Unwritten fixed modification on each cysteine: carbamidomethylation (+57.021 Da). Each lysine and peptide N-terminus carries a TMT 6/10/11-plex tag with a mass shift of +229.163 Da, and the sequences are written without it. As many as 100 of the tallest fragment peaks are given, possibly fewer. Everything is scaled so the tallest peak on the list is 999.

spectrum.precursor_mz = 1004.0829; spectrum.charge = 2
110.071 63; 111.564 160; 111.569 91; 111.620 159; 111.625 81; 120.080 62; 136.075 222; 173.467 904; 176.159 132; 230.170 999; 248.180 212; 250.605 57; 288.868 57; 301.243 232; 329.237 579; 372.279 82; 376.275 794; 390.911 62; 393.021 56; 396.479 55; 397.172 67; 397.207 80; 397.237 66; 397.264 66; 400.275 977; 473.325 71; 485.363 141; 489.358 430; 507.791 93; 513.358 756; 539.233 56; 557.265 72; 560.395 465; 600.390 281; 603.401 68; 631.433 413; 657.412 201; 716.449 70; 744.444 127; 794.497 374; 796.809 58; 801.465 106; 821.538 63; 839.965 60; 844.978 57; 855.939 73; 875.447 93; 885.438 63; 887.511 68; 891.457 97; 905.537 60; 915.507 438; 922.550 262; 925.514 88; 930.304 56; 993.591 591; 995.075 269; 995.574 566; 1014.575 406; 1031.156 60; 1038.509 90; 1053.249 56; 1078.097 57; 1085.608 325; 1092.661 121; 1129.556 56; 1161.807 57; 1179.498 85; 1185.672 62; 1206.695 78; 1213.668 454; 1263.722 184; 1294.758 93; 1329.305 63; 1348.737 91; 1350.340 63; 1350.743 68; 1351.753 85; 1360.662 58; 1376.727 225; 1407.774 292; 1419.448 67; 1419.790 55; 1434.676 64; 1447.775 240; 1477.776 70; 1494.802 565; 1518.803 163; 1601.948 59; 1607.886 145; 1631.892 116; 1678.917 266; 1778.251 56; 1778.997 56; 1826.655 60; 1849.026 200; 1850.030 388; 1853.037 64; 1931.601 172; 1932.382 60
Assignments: imm(Y) (136.075), whole tag (230.170), a(1) (301.243), b(1) (329.237), a(2) (372.279), y(1) (376.275), b(2) (400.275), a(3) (485.363), y(2) (489.358), b(3) (513.358), y(3) (560.395), b(4) (600.390), y(4) (631.433), b(5) (657.412), a(6) (716.449), b(6) (744.444), y(5) (794.497), b(7) (801.465), y(15)^2+ (839.965), a(8) (887.511), y(6)-NH3 (905.537), b(8) (915.507), y(6) (922.550), y(7) (993.591), prec-H2O^2+ (995.075), prec-NH3^2+ (995.574), b(9) (1014.575), b(10) (1085.608), y(8) (1092.661), a(11) (1185.672), y(9) (1206.695), b(11) (1213.668), y(10) (1263.722), a(12) (1348.737), y(11) (1350.743), y(11) isotope (1351.753), b(12) (1376.727), y(12) (1407.774), b(13) (1447.775), y(13)-NH3 (1477.776), y(13) (1494.802), b(14) (1518.803), y(14) (1607.886), b(15) (1631.892), y(15) (1678.917)
Candidates, best first:
- VAISGSGNVAQYAALK	high, 99%
Modified residues: only the fixed ones; Elemental formula: C84[13C]8H153N21[15N]2O26; Theoretical neutral mass: 2006.1566 Da; Precursor error: -2.7 ppm; Matched intensity: 71%; Backbone bonds with an ion: 15 of 15; Stretches of unproven order: none

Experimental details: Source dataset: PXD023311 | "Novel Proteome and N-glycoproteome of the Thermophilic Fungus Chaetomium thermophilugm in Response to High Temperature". Source species: Thermochaetoides thermophila. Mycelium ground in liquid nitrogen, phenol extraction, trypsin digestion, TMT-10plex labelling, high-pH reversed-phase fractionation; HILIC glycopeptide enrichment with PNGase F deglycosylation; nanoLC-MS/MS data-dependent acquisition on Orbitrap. The protease used was trypsin. Mass spectrometer: Q Exactive Plus. Fragmentation method: HCD.